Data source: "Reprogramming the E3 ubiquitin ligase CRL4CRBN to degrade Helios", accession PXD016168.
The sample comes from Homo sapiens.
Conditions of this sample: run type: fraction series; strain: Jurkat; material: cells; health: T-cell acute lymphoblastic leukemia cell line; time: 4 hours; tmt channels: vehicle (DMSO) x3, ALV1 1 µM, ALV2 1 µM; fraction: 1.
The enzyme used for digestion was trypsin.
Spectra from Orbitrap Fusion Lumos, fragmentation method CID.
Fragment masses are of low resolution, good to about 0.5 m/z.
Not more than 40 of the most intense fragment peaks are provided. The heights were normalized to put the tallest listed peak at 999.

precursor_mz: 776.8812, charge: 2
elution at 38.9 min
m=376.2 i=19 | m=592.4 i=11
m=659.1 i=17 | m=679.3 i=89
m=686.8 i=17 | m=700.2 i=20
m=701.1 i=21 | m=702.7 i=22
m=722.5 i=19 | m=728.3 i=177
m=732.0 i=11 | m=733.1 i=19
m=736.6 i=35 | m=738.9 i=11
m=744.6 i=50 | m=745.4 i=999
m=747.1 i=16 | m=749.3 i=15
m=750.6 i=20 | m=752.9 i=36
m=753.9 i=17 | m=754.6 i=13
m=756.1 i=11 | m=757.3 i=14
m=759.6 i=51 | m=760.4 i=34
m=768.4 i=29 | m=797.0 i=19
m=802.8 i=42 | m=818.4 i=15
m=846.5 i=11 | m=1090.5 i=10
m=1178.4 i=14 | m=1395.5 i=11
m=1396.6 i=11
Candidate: [TMT6plex]-SM[Oxidation]C[Carbamidomethyl]ENFYK[TMT6plex]
Assignment confidence: fairly high
Modifications: a TMT 6/10/11-plex tag on the N-terminus, oxidation on M2, carbamidomethylation on C3 and a TMT 6/10/11-plex tag on K8; Chemical formula: C62[13C]8H107N13[15N]2O20S2; Monoisotopic mass: 1551.7467 Da; Precursor mass error: +0.7 ppm; Explained intensity: 0%; Cleavages seen: 0 of 7; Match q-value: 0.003; From protein: Synaptojanin-1 (SYNJ1, O43426); Position in protein: 519-526; Neutral mass: 1551.748 Da; Residues the ladder does not order: S1-K8
Fragment matches: -